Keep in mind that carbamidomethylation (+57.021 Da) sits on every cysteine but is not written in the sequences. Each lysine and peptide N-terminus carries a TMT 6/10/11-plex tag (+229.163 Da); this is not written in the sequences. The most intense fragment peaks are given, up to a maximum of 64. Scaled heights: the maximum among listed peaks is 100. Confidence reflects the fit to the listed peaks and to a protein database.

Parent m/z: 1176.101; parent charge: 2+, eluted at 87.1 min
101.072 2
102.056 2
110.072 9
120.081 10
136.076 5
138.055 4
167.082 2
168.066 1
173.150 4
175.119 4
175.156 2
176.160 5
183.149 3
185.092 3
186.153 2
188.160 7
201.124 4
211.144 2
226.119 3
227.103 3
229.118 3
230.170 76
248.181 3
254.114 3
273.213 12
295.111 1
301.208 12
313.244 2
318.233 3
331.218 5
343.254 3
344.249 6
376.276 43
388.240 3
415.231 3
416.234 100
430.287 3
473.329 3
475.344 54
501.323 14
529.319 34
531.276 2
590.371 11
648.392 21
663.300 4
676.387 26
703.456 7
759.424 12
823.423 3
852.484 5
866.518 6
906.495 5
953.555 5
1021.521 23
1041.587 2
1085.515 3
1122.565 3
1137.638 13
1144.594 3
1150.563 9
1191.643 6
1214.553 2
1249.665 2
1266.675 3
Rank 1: ADIFM[Oxidation]FDEPSSYLDVK (confidence 99%)
Mods: oxidation on M5
Calculated monoisotopic mass: 2350.1808 Da
Intensity explained: 84%
Bonds covered: 13 of 15
From protein: ATP-binding cassette sub-family E member 1 (Abce1, P61222)
Location: 235-250
Species: Mus musculus
Precursor neutral mass: 2350.187 Da
Annotation:
376.28 y1
475.34 y2
590.37 y3
703.46 y4
866.52 y5
953.56 y6
1137.64 y8
1266.68 y9
301.21 b1
416.23 b2
529.32 b3
676.39 b4
823.42 b5
1085.52 b7
1214.55 b8
759.42 b5-CH4SO
906.50 b6-CH4SO
1021.52 b7-CH4SO
1150.56 b8-CH4SO
273.21 a1
388.24 a2
501.32 a3
648.39 a4
167.08 int PS-H2O
185.09 int PS
201.12 int DI-CO
227.10 int EP
229.12 int DI
295.11 int FM[Oxidation]
663.30 int PSSYLD
102.06 imm E
120.08 imm F
136.08 imm Y
230.17 tag ion

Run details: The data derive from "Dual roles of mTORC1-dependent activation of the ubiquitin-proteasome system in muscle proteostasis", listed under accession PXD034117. This one is from Mus musculus. Proteins were proteolysed with trypsin. The mass spectrometer was Q Exactive HF.